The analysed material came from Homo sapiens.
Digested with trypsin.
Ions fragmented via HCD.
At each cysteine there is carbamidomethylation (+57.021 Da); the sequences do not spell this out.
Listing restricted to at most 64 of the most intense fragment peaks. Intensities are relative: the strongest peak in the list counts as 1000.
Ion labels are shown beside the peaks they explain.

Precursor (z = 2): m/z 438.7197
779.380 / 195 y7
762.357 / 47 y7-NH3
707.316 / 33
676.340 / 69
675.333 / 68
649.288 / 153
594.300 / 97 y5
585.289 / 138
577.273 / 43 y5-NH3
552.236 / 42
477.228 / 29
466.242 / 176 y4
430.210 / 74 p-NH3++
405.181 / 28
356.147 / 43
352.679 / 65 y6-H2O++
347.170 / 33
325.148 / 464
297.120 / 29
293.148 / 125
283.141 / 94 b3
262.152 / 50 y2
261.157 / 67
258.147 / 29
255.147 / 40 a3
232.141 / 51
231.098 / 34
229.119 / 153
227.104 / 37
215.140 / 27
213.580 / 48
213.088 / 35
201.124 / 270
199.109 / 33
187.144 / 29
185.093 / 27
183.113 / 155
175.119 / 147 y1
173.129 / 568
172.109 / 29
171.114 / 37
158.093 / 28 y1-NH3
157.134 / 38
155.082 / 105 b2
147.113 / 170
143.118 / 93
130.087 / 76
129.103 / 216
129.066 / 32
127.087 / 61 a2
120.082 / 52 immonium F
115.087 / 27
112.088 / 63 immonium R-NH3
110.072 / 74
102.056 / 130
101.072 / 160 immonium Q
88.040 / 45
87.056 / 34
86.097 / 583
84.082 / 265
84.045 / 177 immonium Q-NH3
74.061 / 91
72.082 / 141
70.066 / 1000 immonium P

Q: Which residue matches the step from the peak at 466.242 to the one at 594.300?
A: It works out to 128.058, which fits glutamine (Q) (residue mass 128.059).

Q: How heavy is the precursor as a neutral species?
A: The m/z less the proton mass (1.00728), all multiplied by 2, is 875.425 Da.

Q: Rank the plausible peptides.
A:
#1 PGQQGFSR [0.99]

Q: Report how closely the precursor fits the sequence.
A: Expected m/z 438.7198; deviation -0.1 ppm.

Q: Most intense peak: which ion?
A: The peak at m/z 70.066 is assigned to immonium P, which represents the immonium ion of proline.

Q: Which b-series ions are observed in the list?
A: b2 and b3.